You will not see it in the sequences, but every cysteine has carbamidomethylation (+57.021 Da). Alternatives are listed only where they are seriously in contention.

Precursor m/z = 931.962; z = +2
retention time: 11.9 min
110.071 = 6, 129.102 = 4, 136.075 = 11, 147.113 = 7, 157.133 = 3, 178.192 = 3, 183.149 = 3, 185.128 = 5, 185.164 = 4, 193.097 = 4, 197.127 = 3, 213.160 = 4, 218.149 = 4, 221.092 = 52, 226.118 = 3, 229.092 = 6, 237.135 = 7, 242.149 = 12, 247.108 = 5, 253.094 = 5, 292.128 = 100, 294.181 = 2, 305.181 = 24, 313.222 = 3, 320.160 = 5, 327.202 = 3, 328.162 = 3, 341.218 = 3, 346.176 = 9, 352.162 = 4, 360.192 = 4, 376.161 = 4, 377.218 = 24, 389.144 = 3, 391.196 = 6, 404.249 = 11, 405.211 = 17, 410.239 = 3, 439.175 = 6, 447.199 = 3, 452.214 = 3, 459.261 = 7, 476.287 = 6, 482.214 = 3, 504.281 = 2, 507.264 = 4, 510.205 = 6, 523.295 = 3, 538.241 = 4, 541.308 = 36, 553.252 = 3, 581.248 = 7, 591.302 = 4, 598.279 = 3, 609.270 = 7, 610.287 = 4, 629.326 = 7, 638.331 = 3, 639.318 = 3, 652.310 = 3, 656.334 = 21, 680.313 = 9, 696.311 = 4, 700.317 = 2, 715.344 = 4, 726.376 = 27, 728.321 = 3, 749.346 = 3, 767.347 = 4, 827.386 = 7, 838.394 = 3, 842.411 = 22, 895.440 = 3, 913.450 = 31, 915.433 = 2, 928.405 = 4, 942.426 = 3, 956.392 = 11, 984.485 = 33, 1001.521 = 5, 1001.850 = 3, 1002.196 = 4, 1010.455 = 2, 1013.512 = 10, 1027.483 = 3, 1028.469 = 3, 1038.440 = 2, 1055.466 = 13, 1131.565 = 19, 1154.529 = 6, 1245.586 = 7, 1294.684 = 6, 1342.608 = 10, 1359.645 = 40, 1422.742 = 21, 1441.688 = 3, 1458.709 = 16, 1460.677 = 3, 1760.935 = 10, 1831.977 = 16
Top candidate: YGALVNNFAAWDHVSAK (0.99)
Monoisotopic mass: 1861.9111 Da
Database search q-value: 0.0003
Residues the ladder does not order: Y1-G2
Assignments:
110.07 Imm-H
129.10 y1-H2O
136.08 Imm-Y
147.11 y1
157.13 int(AL-CO)
185.13 int(AL)
185.16 int(LV-CO)
193.10 a2
213.16 int(LV)
218.15 y2
221.09 b2
229.09 int(NN)
237.14 int(HV)
242.15 int(GAL)
253.09 int(DH)
292.13 b3
305.18 y3
327.20 int(LVN)
328.16 int(VNN)
341.22 int(GALV)
352.16 int(DHV)
376.16 int(NNF)
377.22 a4
404.25 y4
405.21 b4
447.20 int(NNFA)
476.29 a5
504.28 b5
510.21 int(AWDH)
523.30 y5-H2O
538.24 int(WDHV)
541.31 y5
656.33 y6
715.34 b7-NH3
842.41 y7
895.44 y8-H2O
913.45 y8
984.49 y9
1131.57 y10
1245.59 y11
1342.61 y12-NH3
1359.65 y12
1458.71 y13

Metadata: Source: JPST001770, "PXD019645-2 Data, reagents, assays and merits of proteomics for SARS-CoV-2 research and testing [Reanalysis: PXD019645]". Proteolysis: trypsin. Acquisition instrument: Orbitrap Fusion Lumos.